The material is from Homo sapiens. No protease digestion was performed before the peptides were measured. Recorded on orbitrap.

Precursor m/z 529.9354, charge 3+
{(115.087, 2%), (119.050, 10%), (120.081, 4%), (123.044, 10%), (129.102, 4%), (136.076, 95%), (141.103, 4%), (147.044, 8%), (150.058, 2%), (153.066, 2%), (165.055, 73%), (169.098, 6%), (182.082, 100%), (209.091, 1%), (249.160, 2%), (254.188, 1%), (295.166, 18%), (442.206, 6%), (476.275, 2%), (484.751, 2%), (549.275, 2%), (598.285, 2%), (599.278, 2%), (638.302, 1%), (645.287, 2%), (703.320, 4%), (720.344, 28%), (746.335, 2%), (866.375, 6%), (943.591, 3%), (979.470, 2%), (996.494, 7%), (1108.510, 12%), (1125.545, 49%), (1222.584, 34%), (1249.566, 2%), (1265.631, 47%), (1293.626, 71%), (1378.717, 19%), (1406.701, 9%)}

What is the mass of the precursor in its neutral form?
By the relation M = (m/z − 1.00728) × 3, M is 1586.784 Da.

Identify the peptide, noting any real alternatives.
- RYREDYIEPALY [0.99]

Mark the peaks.
immonium Y at 136.076, internal PA-CO at 141.103, internal PA at 169.098, y1 at 182.082, y2 at 295.166, b6++ at 442.206, b3 at 476.275, b5-NH3 at 703.320, b5 at 720.344, b6-NH3 at 866.375, b7-NH3 at 979.470, b7 at 996.494, b8-NH3 at 1108.510, b8 at 1125.545, b9 at 1222.584, a10 at 1265.631, b10 at 1293.626, a11 at 1378.717, b11 at 1406.701

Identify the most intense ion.
For m/z 182.082, the assignment is y1: the last residue (Y), charge 1+.

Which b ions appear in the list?
b3, b5, b6, b7, b8, b9, b10 and b11.